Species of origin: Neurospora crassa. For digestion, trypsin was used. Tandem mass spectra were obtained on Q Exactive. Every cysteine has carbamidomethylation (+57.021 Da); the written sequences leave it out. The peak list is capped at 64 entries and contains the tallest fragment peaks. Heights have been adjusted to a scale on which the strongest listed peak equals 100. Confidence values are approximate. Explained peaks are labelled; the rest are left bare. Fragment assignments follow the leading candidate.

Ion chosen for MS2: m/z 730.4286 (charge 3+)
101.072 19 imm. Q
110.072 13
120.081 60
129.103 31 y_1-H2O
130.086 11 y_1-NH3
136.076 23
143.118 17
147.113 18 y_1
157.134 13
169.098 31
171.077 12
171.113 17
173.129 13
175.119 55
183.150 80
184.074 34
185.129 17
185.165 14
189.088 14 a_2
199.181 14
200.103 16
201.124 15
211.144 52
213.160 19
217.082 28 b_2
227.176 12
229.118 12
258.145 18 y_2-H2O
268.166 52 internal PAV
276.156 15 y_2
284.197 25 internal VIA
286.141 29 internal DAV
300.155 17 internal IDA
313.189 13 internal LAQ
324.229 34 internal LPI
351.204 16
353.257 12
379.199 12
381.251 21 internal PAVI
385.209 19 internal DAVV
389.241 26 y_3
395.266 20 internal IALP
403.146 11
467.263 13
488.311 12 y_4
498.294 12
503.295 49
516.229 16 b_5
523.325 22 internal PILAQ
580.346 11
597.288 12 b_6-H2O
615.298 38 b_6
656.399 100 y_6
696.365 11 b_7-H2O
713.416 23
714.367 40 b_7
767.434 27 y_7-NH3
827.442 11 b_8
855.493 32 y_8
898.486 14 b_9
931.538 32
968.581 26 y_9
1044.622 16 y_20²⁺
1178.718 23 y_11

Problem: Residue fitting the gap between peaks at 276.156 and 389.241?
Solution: A difference of 113.085 is observed; it matches leucine or isoleucine (L/I), residue mass 113.084.

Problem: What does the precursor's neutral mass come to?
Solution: Taking the proton mass 1.00728 off the m/z and then multiplying by 3 gives 2188.264 Da.

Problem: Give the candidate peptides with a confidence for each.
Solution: TDIDAVVIALPILAQPAVIEK
Confidence: 99%

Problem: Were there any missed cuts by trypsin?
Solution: It has none.

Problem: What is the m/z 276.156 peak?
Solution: The signal at m/z 276.156 corresponds to y_2, namely the last 2 residues (EK), charge 1+.